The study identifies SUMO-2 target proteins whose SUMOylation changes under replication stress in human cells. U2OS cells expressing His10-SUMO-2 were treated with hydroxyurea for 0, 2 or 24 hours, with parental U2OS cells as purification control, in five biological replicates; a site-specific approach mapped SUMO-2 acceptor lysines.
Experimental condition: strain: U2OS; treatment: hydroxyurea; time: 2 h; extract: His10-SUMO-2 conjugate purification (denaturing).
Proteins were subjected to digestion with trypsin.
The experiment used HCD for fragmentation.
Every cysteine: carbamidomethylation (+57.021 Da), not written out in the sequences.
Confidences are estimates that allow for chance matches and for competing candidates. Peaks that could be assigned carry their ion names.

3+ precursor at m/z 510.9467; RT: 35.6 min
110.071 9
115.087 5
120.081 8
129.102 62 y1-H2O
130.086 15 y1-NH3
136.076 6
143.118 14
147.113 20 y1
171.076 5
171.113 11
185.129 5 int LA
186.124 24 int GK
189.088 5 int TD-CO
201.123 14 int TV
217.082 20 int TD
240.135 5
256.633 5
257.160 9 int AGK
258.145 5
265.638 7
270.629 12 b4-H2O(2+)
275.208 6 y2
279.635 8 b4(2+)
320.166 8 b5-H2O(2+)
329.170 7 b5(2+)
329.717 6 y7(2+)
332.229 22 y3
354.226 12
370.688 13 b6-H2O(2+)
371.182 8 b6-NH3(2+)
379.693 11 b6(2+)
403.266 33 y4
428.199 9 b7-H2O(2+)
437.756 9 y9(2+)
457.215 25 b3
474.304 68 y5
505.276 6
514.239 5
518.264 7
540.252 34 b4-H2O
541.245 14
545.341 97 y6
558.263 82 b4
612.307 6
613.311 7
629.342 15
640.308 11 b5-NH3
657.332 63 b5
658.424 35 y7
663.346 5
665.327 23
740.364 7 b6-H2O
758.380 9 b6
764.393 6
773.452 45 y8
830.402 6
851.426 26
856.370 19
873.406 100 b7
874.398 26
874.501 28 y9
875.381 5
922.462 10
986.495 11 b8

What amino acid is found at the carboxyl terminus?
Lysine, K.

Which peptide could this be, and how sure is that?
[Carbamyl]-RQETVTDLAAAGKK, probability 0.99